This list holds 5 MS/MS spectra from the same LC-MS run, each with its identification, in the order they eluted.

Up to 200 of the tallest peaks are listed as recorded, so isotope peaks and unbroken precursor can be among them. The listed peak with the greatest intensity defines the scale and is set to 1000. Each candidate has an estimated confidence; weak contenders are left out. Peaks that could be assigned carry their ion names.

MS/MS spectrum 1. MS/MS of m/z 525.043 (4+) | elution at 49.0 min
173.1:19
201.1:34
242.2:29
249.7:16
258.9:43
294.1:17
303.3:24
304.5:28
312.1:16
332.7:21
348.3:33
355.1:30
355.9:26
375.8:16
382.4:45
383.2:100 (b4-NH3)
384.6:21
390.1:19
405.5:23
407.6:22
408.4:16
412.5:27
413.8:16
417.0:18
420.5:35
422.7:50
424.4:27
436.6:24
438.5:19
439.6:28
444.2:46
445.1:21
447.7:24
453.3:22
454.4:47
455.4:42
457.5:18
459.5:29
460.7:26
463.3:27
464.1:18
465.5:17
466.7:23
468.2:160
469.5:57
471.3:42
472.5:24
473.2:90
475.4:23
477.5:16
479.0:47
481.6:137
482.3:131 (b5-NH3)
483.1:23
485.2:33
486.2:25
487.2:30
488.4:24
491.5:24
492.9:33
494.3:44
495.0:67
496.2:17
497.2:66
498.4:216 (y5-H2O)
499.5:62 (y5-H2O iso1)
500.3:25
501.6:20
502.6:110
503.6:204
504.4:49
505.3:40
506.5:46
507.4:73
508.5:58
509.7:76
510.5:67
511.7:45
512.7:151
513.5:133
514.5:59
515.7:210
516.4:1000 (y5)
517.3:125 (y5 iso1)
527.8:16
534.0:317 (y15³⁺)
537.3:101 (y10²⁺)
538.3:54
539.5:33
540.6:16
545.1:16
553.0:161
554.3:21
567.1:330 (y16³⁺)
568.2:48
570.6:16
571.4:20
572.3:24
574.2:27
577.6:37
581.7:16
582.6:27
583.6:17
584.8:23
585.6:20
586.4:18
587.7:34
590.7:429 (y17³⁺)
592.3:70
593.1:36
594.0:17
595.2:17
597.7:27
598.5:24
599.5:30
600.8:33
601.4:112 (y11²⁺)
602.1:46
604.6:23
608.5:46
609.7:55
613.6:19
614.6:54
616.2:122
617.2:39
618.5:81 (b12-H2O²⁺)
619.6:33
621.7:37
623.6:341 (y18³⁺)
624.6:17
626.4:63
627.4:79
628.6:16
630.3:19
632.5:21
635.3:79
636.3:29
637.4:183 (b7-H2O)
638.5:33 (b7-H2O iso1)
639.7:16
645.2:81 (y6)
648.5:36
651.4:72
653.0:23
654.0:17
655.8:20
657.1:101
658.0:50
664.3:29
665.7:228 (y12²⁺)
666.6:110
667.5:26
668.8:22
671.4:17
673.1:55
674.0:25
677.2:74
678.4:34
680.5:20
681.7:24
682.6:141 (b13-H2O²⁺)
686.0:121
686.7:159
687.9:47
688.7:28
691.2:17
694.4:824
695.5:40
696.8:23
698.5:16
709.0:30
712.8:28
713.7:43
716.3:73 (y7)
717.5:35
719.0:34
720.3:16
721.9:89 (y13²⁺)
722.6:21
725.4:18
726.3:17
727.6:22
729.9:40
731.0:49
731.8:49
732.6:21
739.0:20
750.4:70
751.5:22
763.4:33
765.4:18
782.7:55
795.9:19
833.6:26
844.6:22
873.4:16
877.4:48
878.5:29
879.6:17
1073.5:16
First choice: QTVAVGVIKEVEKAEPSQGK
Estimated probability: 99%
Alternative assignments: none
Bond coverage: 11 of 19

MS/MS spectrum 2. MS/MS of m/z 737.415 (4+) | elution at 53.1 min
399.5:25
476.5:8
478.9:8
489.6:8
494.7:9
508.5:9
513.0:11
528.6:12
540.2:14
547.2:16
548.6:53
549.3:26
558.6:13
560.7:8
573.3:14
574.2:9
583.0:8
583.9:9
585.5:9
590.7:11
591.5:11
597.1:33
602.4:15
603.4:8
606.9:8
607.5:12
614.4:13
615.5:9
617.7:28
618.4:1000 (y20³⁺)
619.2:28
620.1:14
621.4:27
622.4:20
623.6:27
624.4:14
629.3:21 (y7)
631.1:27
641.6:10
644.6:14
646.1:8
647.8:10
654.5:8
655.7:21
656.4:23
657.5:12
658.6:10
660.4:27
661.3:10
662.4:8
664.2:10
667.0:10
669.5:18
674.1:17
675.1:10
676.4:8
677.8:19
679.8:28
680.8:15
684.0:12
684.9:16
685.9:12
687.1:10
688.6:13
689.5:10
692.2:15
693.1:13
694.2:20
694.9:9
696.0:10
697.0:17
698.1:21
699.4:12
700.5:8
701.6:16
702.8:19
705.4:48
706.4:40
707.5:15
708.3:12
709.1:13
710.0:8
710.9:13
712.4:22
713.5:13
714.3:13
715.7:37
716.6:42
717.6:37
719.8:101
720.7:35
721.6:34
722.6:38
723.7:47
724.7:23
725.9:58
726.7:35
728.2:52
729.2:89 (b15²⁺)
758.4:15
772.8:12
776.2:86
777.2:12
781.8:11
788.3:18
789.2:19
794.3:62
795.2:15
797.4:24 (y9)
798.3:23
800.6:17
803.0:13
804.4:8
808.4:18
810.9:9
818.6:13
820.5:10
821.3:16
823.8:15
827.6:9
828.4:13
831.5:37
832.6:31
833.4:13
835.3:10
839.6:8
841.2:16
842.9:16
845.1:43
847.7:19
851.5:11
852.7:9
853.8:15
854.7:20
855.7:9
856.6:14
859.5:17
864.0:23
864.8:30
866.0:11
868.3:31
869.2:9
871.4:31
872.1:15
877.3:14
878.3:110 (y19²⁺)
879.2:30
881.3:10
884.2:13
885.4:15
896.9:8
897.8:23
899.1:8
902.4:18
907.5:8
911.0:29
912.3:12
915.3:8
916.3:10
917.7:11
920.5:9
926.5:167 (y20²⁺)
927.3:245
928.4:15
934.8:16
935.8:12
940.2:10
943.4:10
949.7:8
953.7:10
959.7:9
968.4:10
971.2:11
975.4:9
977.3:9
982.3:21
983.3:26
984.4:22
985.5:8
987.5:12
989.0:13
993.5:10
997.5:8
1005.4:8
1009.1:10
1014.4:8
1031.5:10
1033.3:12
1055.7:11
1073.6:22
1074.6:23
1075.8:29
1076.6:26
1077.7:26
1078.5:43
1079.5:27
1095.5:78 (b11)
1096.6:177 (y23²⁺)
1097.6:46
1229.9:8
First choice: GSIVVQNGQVLPPAPPPKLDAAPAAAAAPTK
Estimated probability: 90%
Alternative assignments: none
Bond coverage: 6 of 30

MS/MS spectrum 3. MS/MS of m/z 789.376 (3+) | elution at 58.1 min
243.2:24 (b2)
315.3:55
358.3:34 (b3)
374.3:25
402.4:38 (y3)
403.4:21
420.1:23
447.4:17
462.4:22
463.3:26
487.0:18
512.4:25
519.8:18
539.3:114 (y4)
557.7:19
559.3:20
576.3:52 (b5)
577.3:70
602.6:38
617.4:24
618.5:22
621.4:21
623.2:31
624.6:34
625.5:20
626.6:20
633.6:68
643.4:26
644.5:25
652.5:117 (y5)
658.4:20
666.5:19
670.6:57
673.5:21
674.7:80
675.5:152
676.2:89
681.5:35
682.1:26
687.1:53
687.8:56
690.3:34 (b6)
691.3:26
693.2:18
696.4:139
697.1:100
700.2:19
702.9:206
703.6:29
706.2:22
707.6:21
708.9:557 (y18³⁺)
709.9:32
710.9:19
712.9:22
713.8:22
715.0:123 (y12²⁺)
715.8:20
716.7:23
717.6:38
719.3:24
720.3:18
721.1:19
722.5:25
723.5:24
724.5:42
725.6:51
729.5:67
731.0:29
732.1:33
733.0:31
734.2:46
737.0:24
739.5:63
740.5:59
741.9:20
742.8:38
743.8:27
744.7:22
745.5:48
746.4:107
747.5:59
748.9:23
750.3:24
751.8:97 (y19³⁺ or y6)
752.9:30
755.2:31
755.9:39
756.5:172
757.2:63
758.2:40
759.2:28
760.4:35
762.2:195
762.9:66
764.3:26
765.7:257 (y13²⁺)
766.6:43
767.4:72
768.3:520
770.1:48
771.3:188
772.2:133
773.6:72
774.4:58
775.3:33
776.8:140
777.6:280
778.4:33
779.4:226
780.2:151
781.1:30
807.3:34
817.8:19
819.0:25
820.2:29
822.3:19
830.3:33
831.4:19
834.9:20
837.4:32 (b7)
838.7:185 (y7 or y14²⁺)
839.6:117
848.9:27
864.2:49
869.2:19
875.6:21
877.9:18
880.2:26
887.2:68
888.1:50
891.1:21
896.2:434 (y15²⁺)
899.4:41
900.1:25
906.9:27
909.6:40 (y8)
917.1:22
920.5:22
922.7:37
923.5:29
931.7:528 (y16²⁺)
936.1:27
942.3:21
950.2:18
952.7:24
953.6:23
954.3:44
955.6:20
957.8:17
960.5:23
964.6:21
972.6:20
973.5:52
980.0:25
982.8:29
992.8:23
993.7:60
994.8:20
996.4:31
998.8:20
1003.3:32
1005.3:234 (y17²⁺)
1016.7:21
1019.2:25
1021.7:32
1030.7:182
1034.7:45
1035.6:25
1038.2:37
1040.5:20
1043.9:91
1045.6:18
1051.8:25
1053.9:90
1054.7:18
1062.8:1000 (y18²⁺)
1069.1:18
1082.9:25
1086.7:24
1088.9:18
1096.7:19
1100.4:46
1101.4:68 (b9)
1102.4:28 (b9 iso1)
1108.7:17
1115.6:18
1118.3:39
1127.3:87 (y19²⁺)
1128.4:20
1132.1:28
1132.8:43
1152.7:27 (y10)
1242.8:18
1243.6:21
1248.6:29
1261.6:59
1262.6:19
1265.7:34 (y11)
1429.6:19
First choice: IEDM(ox)ANM(ox)TYLNEASVLHNLR
Estimated probability: 99%
Alternative assignments: none
Bond coverage: 14 of 19

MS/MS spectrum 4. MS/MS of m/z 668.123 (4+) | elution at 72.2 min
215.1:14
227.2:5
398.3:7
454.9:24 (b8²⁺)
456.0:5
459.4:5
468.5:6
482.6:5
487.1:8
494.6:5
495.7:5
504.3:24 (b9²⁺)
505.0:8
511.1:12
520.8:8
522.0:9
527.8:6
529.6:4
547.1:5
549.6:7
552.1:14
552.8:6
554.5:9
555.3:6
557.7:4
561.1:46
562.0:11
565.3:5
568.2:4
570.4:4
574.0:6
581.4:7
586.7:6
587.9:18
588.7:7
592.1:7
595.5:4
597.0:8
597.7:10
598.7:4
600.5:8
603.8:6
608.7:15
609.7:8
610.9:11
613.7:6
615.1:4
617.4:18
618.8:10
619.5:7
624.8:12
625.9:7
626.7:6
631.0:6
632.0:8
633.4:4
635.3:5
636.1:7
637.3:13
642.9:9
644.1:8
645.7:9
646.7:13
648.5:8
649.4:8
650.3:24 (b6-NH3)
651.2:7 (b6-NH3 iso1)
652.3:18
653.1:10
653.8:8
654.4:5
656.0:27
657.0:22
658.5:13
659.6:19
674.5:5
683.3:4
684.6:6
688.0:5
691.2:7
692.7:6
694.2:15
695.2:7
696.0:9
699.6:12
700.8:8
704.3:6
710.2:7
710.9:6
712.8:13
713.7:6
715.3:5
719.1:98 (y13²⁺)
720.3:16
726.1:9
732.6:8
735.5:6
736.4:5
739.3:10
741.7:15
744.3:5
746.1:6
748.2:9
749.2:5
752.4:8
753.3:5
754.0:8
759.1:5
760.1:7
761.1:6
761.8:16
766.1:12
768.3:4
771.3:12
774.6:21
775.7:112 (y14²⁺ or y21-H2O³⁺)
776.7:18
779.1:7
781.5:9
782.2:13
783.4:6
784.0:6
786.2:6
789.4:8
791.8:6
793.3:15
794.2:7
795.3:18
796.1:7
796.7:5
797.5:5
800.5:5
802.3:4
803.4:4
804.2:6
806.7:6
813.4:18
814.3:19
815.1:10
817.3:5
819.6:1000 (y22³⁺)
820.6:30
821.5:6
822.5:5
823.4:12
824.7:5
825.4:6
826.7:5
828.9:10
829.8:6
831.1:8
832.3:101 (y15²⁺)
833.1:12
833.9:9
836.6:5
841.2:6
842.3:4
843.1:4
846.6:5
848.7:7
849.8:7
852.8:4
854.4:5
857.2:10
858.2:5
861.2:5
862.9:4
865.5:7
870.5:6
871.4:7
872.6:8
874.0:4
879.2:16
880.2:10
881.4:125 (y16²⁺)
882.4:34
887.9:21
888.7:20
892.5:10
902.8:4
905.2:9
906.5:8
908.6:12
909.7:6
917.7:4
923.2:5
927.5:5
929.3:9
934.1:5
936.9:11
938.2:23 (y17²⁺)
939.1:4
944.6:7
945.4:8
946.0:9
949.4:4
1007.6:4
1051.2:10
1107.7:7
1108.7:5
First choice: TILKNPQIVLLDEATSALDTKTER
Estimated probability: 90%
Alternative assignments: none
Bond coverage: 5 of 23

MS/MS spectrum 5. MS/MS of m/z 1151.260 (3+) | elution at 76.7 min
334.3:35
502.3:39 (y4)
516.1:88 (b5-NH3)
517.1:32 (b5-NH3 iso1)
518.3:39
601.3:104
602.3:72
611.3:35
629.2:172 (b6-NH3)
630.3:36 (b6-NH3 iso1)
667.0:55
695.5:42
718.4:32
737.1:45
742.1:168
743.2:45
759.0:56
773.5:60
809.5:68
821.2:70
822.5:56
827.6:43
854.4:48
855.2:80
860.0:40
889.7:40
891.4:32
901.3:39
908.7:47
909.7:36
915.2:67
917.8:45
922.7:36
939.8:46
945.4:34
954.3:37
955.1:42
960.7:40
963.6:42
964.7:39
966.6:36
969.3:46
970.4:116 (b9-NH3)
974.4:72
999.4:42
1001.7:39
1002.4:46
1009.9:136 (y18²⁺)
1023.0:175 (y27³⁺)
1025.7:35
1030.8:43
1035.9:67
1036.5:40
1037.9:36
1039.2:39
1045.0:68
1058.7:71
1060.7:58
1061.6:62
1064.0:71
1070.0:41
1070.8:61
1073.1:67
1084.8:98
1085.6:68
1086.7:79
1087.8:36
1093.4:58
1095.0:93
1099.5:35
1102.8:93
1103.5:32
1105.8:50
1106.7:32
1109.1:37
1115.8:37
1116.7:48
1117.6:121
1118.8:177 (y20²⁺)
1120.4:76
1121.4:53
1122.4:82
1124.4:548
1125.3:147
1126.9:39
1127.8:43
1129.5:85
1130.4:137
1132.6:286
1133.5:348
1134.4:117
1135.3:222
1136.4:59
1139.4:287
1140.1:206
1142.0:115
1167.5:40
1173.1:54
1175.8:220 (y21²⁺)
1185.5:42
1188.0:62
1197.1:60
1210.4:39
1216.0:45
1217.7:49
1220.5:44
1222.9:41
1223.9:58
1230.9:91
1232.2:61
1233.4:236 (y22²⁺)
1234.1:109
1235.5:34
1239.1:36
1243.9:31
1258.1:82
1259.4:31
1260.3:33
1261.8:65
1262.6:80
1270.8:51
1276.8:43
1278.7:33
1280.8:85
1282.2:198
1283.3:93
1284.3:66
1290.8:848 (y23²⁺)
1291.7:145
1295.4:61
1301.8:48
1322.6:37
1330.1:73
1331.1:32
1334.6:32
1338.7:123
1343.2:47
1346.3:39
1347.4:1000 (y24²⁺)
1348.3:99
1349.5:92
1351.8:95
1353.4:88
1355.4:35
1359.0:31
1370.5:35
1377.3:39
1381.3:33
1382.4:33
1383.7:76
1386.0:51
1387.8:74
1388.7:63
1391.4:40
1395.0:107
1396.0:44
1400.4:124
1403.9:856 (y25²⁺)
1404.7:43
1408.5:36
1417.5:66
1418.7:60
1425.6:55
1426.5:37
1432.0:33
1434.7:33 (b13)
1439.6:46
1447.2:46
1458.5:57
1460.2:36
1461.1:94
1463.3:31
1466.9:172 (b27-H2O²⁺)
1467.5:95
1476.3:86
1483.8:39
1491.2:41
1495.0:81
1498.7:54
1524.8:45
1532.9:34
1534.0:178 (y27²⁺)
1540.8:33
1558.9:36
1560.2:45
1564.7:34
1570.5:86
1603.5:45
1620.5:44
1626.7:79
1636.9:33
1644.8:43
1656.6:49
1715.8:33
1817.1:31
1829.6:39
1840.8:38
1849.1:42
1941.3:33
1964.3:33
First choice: QAADM(ox)ILLDDNFASIVTGVEEGRLIFDNLKK
Estimated probability: 90%
Alternative assignments: none
Bond coverage: 9 of 30

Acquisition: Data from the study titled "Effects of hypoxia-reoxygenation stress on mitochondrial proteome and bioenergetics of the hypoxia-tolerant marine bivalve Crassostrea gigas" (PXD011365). The sample was prepared from Magallana gigas. Sample details: material: gill mitochondria. Digestion: trypsin. For these spectra the fragmentation method was CID. Fragment m/z values are accurate only to about 0.5.